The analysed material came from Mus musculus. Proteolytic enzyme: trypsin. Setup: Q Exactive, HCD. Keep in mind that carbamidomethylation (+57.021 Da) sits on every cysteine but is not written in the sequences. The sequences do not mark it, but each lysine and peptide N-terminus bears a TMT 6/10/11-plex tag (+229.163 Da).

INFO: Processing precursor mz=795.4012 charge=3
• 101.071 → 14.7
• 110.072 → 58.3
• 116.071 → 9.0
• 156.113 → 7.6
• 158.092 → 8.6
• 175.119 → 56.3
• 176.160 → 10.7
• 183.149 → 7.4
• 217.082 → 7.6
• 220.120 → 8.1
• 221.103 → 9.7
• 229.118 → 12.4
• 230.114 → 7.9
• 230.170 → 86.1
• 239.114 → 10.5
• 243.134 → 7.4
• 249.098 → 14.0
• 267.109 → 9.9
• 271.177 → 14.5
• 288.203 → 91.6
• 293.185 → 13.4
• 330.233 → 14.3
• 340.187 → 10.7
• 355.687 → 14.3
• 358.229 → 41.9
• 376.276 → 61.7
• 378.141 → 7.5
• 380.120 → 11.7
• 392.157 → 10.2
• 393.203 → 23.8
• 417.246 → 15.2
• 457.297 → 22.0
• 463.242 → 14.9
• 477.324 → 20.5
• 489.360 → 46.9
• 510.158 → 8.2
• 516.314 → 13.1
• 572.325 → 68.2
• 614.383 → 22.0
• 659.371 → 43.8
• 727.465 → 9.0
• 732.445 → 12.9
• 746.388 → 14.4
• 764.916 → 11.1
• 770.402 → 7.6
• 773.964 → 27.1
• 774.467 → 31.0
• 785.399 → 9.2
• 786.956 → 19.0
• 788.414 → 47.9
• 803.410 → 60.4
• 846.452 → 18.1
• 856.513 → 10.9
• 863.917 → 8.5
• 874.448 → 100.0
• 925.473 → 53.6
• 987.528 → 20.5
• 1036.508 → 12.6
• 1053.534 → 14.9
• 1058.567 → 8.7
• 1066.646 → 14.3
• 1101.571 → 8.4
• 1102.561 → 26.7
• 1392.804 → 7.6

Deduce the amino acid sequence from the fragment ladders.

Charge 3+ and m/z 795.4012 put the neutral mass of the precursor at 2383.182 Da.

The y series is read from the C-terminus and starts from water plus a proton (19.018):
y1 175.119: +156.101 = R
y2 288.203: +113.084 = L/I
y3 417.246: +129.043 = E
y4 516.314: +99.068 = V
y5 659.371: +143.057 = E(+14.02)
y6 788.414: +129.043 = E
y7 925.473: +137.059 = H
y8 1053.534: +128.061 = Q
From the final y ion to the full peptide (MH+): 1330.66 = residues not identified by this step

Reading the b ions from the N-terminus, with a proton (1.007) as the start:
b1 358.229: +357.222 = Q with the terminal +229.16
b2 457.297: +99.068 = V
b3 572.325: +115.028 = D
b5 746.388: +174.063 = a gap consistent with S + S
b6 803.410: +57.022 = G
b7 874.448: +71.038 = A
b8 987.528: +113.080 = L/I
b9 1102.561: +115.033 = D

Joining the ladders at b 1102.561 and y 1053.534: 229.10 = a gap (could be Q + T, in either order)

These singly charged ions give only part of the sequence: QVD(174.063 Da)GALD(229.10 Da)QHEE[+14.0157]VELR. I and L are not distinguished.

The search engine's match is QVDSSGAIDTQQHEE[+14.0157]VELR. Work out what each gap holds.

- SS: calculated 174.064, observed 174.063
- TQ: calculated 229.106, observed 229.10
Total: 2383.182 Da calculated, 2383.182 Da from the precursor.

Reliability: probable
Peak assignments:
* 101.071 = imm. Q
* 110.072 = imm. H
* 158.092 = y(1)-NH3
* 175.119 = y(1)
* 217.082 = internal DT
* 229.118 = internal ID
* 230.114 = internal TQ
* 230.170 = whole tag
* 239.114 = internal HE-CO
* 243.134 = internal E[+14.0157]V
* 249.098 = internal HE-H2O
* 267.109 = internal HE
* 271.177 = y(2)-NH3
* 288.203 = y(2)
* 330.233 = a(1)
* 358.229 = b(1)
* 417.246 = y(3)
* 457.297 = b(2)
* 463.242 = y(7)++
* 516.314 = y(4)
* 572.325 = b(3)
* 659.371 = y(5)
* 746.388 = b(5)
* 770.402 = y(6)-H2O
* 785.399 = b(6)-H2O
* 788.414 = y(6)
* 803.410 = b(6)
* 846.452 = a(7)
* 874.448 = b(7)
* 925.473 = y(7)
* 987.528 = b(8)
* 1036.508 = y(8)-NH3
* 1053.534 = y(8)
* 1102.561 = b(9)